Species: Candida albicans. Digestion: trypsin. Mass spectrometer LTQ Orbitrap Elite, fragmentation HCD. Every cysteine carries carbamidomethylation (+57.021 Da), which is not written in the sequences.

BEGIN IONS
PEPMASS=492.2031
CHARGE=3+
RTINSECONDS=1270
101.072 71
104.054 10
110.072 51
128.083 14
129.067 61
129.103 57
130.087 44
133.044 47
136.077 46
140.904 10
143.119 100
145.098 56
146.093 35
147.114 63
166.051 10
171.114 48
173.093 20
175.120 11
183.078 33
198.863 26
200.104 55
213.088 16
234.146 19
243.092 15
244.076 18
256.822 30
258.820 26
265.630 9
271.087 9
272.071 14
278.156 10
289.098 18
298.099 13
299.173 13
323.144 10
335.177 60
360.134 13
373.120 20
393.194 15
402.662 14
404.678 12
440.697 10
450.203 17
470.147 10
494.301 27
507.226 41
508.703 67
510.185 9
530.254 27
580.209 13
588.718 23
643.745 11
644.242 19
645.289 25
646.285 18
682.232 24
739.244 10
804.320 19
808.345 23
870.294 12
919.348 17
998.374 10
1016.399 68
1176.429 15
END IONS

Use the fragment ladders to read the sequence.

Neutral precursor mass: 1473.587 Da, from m/z 492.2031 at charge 3+.

y ladder (C-terminus first), start = water + proton (19.018):
y1 147.114: +128.096 = K
y2 278.156: +131.042 = M
y3 335.177: +57.021 = G
y4 450.203: +115.026 = perhaps D
y5 507.226: +57.023 = G
y7 804.320: +297.094 = a gap, perhaps C(+57.02) + H
y8 919.348: +115.028 = D
y9 1016.399: +97.051 = P
y10 1176.429: +160.030 = C(+57.02)
MH+ minus the last y ion: 298.17 = a stretch of undetermined residues

From the N-terminus, the b series, with one proton (1.007) as its origin:
b2 171.114: +170.107 = a gap, perhaps A + V, or G + L/I
b3 299.173: +128.059 = Q

These singly charged ions give only part of the sequence: [170.107]QCPD[297.094]G[115.026]GMK.

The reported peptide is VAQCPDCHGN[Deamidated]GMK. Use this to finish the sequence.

VA accounts for the 170.107 gap (calc. 170.106).
C[Carbamidomethyl]H accounts for the 297.094 gap (calc. 297.090).
N[Deamidated] accounts for the 115.026 gap (calc. 115.027).
The peptide's calculated mass is 1473.580 Da.

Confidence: 0.99
Peak annotations: a_2 = 143.119, imm Q = 101.072, y_9 = 1016.399, y_9²⁺ = 508.703, y_1 = 147.114, y_3 = 335.177, y_1-H2O = 129.103, int(AQ) = 200.104, imm H = 110.072, b_2 = 171.114, imm C(cam) = 133.044, y_1-NH3 = 130.087, y_5 = 507.226, int(PDCHGN[Deamidated]) = 682.232, y_10²⁺ = 588.718, int(CPD) = 373.120, y_7 = 804.320, y_11-NH3²⁺ = 644.242, int(QC) = 289.098, y_4 = 450.203, y_8 = 919.348, int(PD) = 213.088, y_10 = 1176.429, y_7²⁺ = 402.662, int(AQC) = 360.134, y_10-NH3²⁺ = 580.209, b_3 = 299.173, int(CH) = 298.099, y_11-H2O²⁺ = 643.745, y_2 = 278.156, imm M = 104.054, int(DCHG) = 470.147